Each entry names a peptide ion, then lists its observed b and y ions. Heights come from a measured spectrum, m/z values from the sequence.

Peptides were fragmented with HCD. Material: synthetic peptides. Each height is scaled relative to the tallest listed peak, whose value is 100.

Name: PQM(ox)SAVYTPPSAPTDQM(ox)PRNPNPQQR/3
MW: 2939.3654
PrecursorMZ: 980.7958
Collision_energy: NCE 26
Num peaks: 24
175.119 2 y1
226.119 19 b2
373.154 19 b3
460.186 7 b4
528.289 1 y4
531.223 17 b5
630.292 24 b6
691.341 12 y11^2+
739.385 2 y6
793.355 10 b7
847.905 6 y14^2+
883.424 2 y15^2+
894.403 14 b8
926.940 2 y16^2+
975.466 19 y17^2+
1023.992 100 y18^2+
1074.516 33 y19^2+
1156.048 40 y20^2+
1205.582 19 y21^2+
1241.101 5 y22^2+
1253.617 3 y10
1284.617 8 y23^2+
1358.134 6 y24^2+
1381.675 2 y11

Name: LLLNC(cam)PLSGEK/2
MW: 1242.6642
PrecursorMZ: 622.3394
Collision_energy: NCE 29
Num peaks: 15
147.113 3 y1
227.175 83 b2
333.177 4 y3
340.259 5 b3
395.692 3 y7^2+
420.209 14 y4
452.713 6 y8^2+
454.302 8 b4
509.255 36 y9^2+
565.797 11 y10^2+
630.346 59 y6
790.376 47 y7
904.419 100 y8
1017.503 99 y9
1130.587 11 y10

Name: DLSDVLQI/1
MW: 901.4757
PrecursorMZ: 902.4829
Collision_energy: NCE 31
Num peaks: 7
229.118 51 b2
260.160 14 y2
316.150 23 b3
373.245 6 y3
431.177 100 b4
530.246 69 b5
643.330 18 b6

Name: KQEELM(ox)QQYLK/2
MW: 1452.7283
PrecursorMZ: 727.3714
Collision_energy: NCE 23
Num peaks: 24
147.113 48 y1
257.161 18 b2
260.197 35 y2
386.203 23 b3
423.260 30 y3
452.216 6 b7^2+
515.246 17 b4
516.245 21 b8^2+
551.319 14 y4
597.777 30 b9^2+
599.295 7 y9^2+
628.330 17 b5
654.319 80 b10^2+
663.324 100 y10^2+
679.377 27 y5
775.365 15 b6
826.413 32 y6
903.424 16 b7
939.497 26 y7
1068.539 33 y8
1194.546 37 b9
1197.582 91 y9
1307.630 47 b10
1325.641 60 y10